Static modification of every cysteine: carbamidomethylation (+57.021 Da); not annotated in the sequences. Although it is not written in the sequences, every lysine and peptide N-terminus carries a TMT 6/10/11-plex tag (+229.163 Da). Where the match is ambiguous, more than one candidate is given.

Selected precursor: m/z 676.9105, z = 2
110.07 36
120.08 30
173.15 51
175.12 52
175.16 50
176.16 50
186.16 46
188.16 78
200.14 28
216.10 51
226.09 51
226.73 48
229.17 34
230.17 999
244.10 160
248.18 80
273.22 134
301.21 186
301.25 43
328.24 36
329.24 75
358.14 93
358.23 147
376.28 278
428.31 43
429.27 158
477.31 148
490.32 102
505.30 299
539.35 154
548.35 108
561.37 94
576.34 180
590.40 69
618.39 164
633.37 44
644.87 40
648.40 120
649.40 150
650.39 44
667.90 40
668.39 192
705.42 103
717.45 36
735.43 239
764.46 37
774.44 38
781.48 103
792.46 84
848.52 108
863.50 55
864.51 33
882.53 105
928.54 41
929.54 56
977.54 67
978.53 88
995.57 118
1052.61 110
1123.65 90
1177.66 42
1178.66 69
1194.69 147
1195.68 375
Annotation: 376.28 -> y1 +K; 490.32 -> y2 +N; 561.37 -> y3 +A; 648.40 -> y4 +S; 735.43 -> y5 +S; 848.52 -> y6 +I; 1052.61 -> y8 +GF; 301.21 -> b1 +A; 358.23 -> b2 +G; 505.30 -> b3 +F; 618.39 -> b4 +I; 705.42 -> b5 +S; 792.46 -> b6 +S; 863.50 -> b7 +A; 977.54 -> b8 +N; 774.44 -> b6-H2O; 273.22 -> a1; 477.31 -> a3; 590.40 -> a4; 764.46 -> a6; 667.90 -> precursor-H2O++; 668.39 -> precursor-NH3++; 120.08 -> imm. F; 230.17 -> tag ion; 864.51 -> b7 iso1
Call: AGFISSANK (99%)
Elemental formula: C55[13C]8H103N13[15N]2O17
Intensity explained: 54%
Bonds covered: 8 of 8
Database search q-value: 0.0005
Specificity: one end was not made by the enzyme
Residues whose order the peaks leave open: none

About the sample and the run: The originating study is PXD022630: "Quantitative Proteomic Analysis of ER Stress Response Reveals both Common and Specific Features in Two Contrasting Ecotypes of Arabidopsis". Origin (species): Arabidopsis thaliana. Sample details: material: whole seedlings. Enzymatic digestion was performed using trypsin. Note that the data were acquired on Q Exactive with HCD fragmentation.